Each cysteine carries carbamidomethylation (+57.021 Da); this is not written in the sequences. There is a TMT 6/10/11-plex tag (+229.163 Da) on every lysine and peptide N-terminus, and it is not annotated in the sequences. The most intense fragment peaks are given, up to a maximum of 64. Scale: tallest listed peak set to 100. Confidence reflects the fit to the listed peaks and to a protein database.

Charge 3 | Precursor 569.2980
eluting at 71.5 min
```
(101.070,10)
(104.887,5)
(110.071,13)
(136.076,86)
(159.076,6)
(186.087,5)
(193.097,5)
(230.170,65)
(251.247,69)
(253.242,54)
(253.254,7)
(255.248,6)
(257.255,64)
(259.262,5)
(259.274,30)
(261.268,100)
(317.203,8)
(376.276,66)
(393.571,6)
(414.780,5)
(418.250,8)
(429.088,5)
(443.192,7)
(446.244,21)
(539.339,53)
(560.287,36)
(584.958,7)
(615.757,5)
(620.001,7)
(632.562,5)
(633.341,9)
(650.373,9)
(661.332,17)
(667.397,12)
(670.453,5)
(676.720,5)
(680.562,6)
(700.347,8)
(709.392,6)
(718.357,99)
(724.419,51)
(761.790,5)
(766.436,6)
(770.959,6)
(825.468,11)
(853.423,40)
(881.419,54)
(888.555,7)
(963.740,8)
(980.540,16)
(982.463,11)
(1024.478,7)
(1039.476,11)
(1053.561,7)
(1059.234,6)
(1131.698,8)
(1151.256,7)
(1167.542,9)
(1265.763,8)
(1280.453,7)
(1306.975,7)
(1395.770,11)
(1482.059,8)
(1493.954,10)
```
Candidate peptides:
1. SENTGYTGQYK [very high]
Mods: only the fixed ones | Molecular formula: C69[13C]8H118N16[15N]2O25 | Precursor mass error: -0.2 ppm | Matched intensity: 55% | Cleavages seen: 10 of 10 | Species: Mytilus galloprovincialis
Peak annotations: 101.070: Imm-Q, 136.076: Imm-Y, 159.076: internal TG, 186.087: internal GQ, 230.170: tag ion, 317.203: b_1, 376.276: y_1, 418.250: a_2, 446.244: b_2, 539.339: y_2, 560.287: b_3, 633.341: a_4, 650.373: y_3-NH3, 661.332: b_4, 667.397: y_3, 700.347: b_5-H2O, 718.357: b_5, 724.419: y_4, 825.468: y_5, 853.423: a_6, 881.419: b_6, 982.463: b_7, 1167.542: b_9

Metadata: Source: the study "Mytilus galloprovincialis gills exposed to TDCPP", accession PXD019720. The material is from Mytilus galloprovincialis. Recorded for this sample: run type: fraction series; material: gills; mixed conditions: control, solvent control (acetone) and TDCPP 10 µg/L at 7 and 28 days; extract: high pH reversed-phase peptide fraction; fraction: fraction 3. enzyme=trypsin. These spectra were measured on LTQ Orbitrap Elite.